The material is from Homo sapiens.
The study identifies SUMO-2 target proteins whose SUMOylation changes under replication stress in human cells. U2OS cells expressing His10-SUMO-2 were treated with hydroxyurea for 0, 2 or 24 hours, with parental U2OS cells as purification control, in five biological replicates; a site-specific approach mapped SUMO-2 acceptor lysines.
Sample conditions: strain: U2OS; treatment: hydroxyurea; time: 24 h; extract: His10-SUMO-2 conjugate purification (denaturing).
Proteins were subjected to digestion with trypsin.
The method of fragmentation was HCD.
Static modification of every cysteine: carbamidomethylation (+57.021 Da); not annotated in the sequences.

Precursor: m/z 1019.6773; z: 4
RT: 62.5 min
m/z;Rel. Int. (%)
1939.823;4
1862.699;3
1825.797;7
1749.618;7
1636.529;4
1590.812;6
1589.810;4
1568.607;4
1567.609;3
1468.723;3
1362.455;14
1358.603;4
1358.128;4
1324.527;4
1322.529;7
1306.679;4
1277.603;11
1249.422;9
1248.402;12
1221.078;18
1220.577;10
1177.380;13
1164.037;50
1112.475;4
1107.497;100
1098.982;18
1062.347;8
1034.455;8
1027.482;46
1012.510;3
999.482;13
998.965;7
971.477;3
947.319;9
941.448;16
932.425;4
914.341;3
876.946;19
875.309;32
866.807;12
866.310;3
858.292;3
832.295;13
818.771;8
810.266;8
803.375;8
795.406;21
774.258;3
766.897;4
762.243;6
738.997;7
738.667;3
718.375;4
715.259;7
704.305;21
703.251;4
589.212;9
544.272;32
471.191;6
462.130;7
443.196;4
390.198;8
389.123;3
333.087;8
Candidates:
1) DKDDDGGEDDDANCNLICGDEYGPETRLSMSQLNEK 99%
Calculated monoisotopic mass: 4074.6637 Da; Bonds covered: 21 of 35; Protein: ATP-dependent RNA helicase A (DHX9, Q08211); Organism: Homo sapiens; Residues the ladder does not order: D1-D5, P24-E25, T26-M30, S31-L33, N34-K36
Peak annotations:
internal CGD 333.087
internal NCN 389.123
y3+ 390.198
internal CGDE 462.130
b5+ 589.212
b7+ 703.251
y6+ 718.375
y19+++ 738.667
y19+++ iso1 738.997
y13++ 766.897
y14++ 795.406
b15-NH3++ 810.266
b15++ 818.771
b8+ 832.295
b16-H2O++ 866.310
b16-NH3++ 866.807
b16++ 875.309
y15++ 876.946
y16++ 941.448
b9+ 947.319
y17++ 998.965
y18++ 1027.482
b10+ 1062.347
y19-NH3++ 1098.982
y19++ 1107.497
y20++ 1164.037
b11+ 1177.380
y21++ 1220.577
y21++ iso1 1221.078
b12+ 1248.402
y22++ 1277.603
y11+ 1306.679
b13+ 1362.455
y14+ 1589.810
y14+ iso1 1590.812
b15+ 1636.529
b16+ 1749.618
b17+ 1862.699